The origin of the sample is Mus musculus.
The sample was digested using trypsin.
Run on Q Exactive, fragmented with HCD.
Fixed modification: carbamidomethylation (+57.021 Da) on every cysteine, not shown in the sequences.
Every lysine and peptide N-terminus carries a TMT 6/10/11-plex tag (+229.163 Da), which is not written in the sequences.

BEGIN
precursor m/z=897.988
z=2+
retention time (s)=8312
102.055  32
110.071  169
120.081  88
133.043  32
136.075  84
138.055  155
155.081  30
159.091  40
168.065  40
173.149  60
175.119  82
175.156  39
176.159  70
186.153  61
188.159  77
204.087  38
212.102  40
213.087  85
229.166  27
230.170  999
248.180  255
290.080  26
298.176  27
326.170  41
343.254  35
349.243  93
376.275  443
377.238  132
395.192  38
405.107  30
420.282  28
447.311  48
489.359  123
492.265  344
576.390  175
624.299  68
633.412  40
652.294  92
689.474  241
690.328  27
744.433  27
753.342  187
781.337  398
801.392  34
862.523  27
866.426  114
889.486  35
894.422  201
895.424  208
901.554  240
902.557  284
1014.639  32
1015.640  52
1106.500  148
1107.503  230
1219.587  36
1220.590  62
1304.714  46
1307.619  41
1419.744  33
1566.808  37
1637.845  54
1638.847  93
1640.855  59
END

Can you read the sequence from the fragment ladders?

The precursor at m/z 897.988 with charge 2+ has a neutral mass of 1793.961 Da.

Beginning at water plus a proton (19.018), read the y ions from the C-terminus:
y1 376.275: +357.257 = K(+229.16)
y2 489.359: +113.084 = L/I
y3 576.390: +87.031 = S
y4 689.474: +113.084 = L/I
y6 901.554: +212.080 = a mass that would fit D + P
y7 1014.639: +113.085 = L/I
Mass difference, last y ion to MH+: 780.33 = a gap, not read here

b fragments, read from the N-terminus, starting with one proton (1.007):
b1 377.238: +376.231 = F with the terminal +229.16
b2 492.265: +115.027 = D
b3 652.294: +160.029 = C(+57.02)
b4 781.337: +129.043 = E
b5 894.422: +113.085 = L/I
b7 1106.500: +212.078 = a mass that would fit D + P
b8 1219.587: +113.087 = L/I
What is left from the last b ion to MH+ less water: 557.37 = a gap, not read here

Combined: FDCEL<212.078>LSLK. These steps give only the mass of each gap. Any L could be I.

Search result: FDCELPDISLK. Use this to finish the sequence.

212.078 = PD (calculated 212.080)
Calculated mass 1793.964 Da; observed 1793.961 Da.

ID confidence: 99%
What each peak is: y_1 376.275, y_2 489.359, y_3 576.390, y_4 689.474, y_6 901.554, y_7 1014.639, b_1 377.238, b_2 492.265, b_3 652.294, b_4 781.337, b_5 894.422, b_7 1106.500, b_8 1219.587, a_1 349.243, a_3 624.299, a_4 753.342, a_5 866.426, internal LPD 326.170, internal DCE 405.107, imm E 102.055, imm F 120.081, imm C(cam) 133.043, intact tag 230.170, b_5 isotope 895.424